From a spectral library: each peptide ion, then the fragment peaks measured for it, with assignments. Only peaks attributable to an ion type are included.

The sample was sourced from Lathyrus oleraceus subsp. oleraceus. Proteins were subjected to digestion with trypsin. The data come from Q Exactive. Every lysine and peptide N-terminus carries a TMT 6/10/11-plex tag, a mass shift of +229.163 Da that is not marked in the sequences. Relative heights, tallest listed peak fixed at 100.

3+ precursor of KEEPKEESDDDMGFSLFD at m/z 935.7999
120.0810	66	F immonium
173.1286	3	internal-SL-CO
201.1236	3	internal-SL
230.1702	15	whole tag
233.1650	5	internal-LF-CO
261.1589	2	internal-LF
274.1183	2	internal-GFS-H2O
281.1131	12	y2
292.1302	2	internal-GFS
358.7394	3	b2++
587.4286	4	b1
650.4145	3	b5++
716.4694	4	b2
779.4601	6	b7++
817.5212	3	a3
845.5154	13	b3
1163.0775	2	b14++
1197.5884	2	b15-H2O++
1428.8727	4	b6
1759.9697	30	b9
1874.9926	30	b10
1972.0148	4	b11-H2O
1990.0236	100	b11
2121.0654	13	b12
2178.0850	35	b13
Confidence in the match: 0.99